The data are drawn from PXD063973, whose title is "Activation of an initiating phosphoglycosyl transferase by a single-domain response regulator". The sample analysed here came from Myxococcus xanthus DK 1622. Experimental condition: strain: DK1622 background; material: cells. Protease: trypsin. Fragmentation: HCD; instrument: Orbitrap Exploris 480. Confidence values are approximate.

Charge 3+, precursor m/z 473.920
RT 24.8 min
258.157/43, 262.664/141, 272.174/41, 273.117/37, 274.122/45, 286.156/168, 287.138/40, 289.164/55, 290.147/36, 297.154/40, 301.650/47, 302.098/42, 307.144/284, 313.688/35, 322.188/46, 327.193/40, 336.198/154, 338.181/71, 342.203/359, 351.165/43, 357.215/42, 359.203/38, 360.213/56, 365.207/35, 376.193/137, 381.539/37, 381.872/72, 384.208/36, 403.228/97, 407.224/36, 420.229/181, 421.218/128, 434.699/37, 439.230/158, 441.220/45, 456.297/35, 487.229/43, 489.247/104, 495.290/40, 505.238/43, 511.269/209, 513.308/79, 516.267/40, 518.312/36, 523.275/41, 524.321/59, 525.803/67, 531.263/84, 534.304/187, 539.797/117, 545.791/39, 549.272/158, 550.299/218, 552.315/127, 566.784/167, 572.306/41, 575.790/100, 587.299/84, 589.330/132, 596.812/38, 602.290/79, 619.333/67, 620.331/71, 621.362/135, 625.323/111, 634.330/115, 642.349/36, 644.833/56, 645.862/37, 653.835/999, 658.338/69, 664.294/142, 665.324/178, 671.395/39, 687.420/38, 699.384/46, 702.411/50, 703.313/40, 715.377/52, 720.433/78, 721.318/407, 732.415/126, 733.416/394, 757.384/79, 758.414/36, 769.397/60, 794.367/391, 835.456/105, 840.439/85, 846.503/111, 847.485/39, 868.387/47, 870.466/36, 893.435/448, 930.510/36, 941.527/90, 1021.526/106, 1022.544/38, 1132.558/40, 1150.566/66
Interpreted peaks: 290.147 -> y2, 403.228 -> y3, 550.299 -> y4, 665.324 -> y5, 794.367 -> y6, 893.435 -> y7, 1021.526 -> y8, 511.269 -> y8++, 1150.566 -> y9, 575.790 -> y9++, 625.323 -> y10++, 653.835 -> y11++, 273.117 -> y2-NH3, 1132.558 -> y9-H2O, 566.784 -> y9-H2O++, 644.833 -> y11-H2O++, 357.215 -> VEK internal
Match: IGVEKVEDFIDR
Est. probability: 99%
Also possible: -
Chemical formula: C63H102N16O21
Monoisotopic mass: 1418.7405 Da
Intensity explained: 32%
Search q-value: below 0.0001
Source protein: SpoVR-like protein (MXAN_5828, Q1D058)
Location: 144-155
Taxon: Myxococcus xanthus
Stretches of unproven order: D11-R12
Apparently also in the isolation window: AFRPDAVAIHVLPESGGR, 4+, precursor 473.76. Ions: 289.164 -> y3, 376.193 -> y4, 505.238 -> y5, 602.290 -> y6, 715.377 -> y7